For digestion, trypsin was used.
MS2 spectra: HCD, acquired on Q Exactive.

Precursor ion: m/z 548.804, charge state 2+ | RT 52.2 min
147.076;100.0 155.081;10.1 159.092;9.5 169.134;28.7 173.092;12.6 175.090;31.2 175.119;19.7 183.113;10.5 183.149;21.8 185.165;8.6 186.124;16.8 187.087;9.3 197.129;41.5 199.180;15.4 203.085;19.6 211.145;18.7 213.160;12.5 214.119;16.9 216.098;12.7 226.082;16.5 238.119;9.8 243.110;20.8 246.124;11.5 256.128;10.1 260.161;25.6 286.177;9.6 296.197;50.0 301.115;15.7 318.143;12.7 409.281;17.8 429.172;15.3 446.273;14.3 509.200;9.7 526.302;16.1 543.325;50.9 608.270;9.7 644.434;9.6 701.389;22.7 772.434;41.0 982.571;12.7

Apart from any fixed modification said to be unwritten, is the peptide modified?
No.

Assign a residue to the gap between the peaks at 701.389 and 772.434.
The residue mass of alanine (A) is 71.037, which matches the gap of 71.045.

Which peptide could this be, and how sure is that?
NPLASAPGTIR (confidence 0.90)

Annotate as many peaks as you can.
y1 = 175.119, int(SAP-H2O) = 238.119, int(SAP) = 256.128, y4 = 446.273, y5-NH3 = 526.302, y5 = 543.325, y7 = 701.389, y8 = 772.434, y10 = 982.571

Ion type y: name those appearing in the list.
y1, y4, y5, y7, y8 and y10.